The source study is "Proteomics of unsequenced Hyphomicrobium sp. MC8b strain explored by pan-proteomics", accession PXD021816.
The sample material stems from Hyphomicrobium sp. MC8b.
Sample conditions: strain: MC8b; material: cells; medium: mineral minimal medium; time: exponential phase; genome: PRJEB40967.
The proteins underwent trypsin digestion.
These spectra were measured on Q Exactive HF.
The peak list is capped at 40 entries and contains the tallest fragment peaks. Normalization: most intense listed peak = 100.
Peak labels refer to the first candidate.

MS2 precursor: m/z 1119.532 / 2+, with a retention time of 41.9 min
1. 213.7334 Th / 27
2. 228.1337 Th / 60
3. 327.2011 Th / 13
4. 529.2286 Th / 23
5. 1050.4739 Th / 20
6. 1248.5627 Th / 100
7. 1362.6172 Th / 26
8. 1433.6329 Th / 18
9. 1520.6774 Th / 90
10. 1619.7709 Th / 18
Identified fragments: y11 (1248.5627); y14 (1520.6774); b2 (228.1337); y12 (1362.6172); y4 (529.2286); y9 (1050.4739); y13 (1433.6329); y15 (1619.7709); b3 (327.2011)
Suggested sequence: LNVEYVSANPTGPMHVGHC(cam)R [90%]
PTMs: carbamidomethylation on C19
Elemental formula: C95H148N30O29S2
Theoretical neutral mass: 2237.0470 Da
Backbone bonds with an ion: 9 of 19
Measured neutral mass: 2237.049 Da
Order taken from the database: L1-N2, E4-Y5, P10-T11, G12-V16, G17-R20